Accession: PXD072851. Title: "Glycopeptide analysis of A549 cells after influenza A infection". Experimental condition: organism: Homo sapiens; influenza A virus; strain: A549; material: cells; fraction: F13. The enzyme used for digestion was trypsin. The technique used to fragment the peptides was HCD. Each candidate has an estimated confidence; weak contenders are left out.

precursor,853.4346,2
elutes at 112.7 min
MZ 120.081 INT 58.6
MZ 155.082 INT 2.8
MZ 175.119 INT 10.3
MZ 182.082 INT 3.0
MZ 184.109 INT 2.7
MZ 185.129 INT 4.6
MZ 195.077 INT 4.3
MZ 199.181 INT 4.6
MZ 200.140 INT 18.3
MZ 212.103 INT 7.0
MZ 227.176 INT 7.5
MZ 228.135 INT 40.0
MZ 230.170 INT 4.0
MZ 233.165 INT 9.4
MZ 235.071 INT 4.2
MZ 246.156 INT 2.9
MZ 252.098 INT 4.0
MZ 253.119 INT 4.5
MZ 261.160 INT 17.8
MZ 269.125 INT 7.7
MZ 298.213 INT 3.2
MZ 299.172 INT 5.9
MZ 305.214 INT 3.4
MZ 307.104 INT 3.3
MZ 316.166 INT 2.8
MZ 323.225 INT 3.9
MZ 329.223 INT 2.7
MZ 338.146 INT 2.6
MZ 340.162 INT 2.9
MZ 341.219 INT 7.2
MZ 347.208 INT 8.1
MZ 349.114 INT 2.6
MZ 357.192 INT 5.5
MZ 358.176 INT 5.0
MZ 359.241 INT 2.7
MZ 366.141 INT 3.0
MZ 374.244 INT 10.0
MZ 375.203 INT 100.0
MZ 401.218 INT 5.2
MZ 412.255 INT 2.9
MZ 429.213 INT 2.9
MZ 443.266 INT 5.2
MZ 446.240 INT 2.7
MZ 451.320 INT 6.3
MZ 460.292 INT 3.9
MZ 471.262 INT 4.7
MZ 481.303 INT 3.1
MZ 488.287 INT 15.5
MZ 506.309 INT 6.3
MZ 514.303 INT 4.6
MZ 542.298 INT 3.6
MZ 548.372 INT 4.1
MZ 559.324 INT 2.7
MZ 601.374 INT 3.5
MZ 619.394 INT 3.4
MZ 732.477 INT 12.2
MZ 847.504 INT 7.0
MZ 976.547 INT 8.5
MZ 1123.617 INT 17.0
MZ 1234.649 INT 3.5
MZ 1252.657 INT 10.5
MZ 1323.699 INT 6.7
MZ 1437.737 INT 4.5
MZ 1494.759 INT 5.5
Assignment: NPGNAEFEDLIFLAR (very strong, 99%)
Molecular formula: C77H116N20O24
Monoisotopic mass: 1704.8471 Da
Precursor error: +4.4 ppm
Bond coverage: 13 of 14
From protein: Nucleoprotein (NP, A0A516TQ93)
Residues: 247-261
Order taken from the database: N1-P2
Interpreted peaks: y1 +R 175.12, y2 +A 246.16, y3 +L 359.24, y4 +F 506.31, y5 +I 619.39, y6 +L 732.48, y7 +D 847.50, y8 +E 976.55, y9 +F 1123.62, y10 +E 1252.66, y11 +A 1323.70, y12 +N 1437.74, y13 +G 1494.76, b2 +NP 212.10, b3 +G 269.13, y10-H2O 1234.65, b2-NH3 195.08, b3-NH3 252.10, b4-NH3 366.14, a2 184.11, PGNA internal 340.16, LIF internal 374.24, F immonium 120.08